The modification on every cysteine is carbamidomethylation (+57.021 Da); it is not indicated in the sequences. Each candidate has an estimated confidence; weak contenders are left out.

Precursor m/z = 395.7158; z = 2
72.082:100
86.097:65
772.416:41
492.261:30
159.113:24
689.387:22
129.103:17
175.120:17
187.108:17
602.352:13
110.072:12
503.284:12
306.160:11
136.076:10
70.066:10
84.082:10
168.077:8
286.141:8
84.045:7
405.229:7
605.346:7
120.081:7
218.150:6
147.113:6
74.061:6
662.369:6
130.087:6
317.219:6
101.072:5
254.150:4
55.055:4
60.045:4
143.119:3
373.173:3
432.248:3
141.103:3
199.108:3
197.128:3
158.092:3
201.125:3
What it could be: {"QGISVMR": "very high, 99%"}
Formula: C32H59N11O10S
Calculated monoisotopic mass: 789.4167 Da
Precursor mass error: +0.4 ppm
Matched intensity: 59%
Measured neutral mass: 789.417 Da
Residues the ladder does not order: none
Fragment ions:
immonium V 72.082
immonium L/I 86.097
y4 492.261
internal SV-CO 159.113
y1 175.120
internal SV 187.108
y2 306.160
b2-H2O 168.077
immonium Q-NH3 84.045
y3 405.229
y5 605.346
y6 662.369
a1 101.072
immonium S 60.045
a2 158.092
internal IS 201.125

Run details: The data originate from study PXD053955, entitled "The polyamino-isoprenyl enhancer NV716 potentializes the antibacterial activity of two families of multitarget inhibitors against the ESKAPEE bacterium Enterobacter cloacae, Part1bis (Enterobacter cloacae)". The biological material was derived from Enterobacter cloacae. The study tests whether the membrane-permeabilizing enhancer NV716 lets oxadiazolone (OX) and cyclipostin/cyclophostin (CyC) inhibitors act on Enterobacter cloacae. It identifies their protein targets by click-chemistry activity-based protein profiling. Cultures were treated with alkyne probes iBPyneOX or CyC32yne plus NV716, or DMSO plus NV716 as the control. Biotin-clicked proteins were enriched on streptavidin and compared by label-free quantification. The sample was digested using trypsin. Source instrument: Q Exactive Plus. Fragment peaks have been charge-reduced to 1+ wherever their charge could be determined.